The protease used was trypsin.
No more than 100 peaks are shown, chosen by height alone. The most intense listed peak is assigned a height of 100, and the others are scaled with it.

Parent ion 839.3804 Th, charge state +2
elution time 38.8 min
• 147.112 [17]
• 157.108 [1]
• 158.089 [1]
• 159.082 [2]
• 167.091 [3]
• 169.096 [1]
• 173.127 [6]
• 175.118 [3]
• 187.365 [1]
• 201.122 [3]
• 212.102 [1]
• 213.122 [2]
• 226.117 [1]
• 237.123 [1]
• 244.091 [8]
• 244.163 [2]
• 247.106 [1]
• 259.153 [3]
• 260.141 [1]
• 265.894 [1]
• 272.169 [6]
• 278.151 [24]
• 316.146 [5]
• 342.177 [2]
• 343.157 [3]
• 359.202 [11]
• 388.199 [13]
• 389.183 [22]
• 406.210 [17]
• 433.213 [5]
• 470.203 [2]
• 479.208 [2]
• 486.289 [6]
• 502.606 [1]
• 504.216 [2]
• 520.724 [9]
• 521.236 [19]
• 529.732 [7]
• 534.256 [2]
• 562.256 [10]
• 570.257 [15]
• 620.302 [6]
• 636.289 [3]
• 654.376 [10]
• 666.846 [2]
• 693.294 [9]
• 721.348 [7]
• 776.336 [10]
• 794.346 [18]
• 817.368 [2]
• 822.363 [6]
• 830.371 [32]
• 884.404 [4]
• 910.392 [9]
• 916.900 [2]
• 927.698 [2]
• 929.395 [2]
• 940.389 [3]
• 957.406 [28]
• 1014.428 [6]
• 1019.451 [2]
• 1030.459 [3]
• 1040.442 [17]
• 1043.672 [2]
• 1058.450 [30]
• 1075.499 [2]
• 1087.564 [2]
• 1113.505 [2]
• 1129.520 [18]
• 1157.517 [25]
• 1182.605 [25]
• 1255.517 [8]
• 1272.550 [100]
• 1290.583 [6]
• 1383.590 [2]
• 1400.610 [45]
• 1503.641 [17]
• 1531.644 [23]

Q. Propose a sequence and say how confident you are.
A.
* RFEEMTYTVDQMK (0.99)

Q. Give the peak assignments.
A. y(1) (147.112) | y(2) (278.151) | y(3) (406.210) | y(4) (521.236) | y(5) (620.302) | y(6) (721.348) | y(7) (884.404) | b(3) (433.213) | b(4) (562.256) | b(5) (693.294) | b(6) (794.346) | b(7) (957.406) | b(7)^2 (479.208) | b(8) (1058.450) | b(8)^2 (529.732) | b(9) (1157.517) | b(10) (1272.550) | b(11) (1400.610) | b(12) (1531.644) | y(2)-H2O (260.141) | y(3)-H2O (388.199) | y(3)-NH3 (389.183) | y(4)-NH3 (504.216) | y(12)-H2O (1503.641) | b(6)-H2O (776.336) | b(7)-NH3 (940.389) | b(7)-H2O^2 (470.203) | b(8)-H2O (1040.442) | b(8)-H2O^2 (520.724) | b(9)-H2O^2 (570.257) | b(10)-NH3 (1255.517) | b(11)-NH3 (1383.590) | a(8) (1030.459) | a(9) (1129.520) | p-H2O^2 (830.371) | internal TV-CO (173.127) | internal TV (201.122) | internal DQ (244.091) | internal TVD (316.146) | internal VDQ (343.157)

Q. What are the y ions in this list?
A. y1, y2, y3, y4, y5, y6 and y7.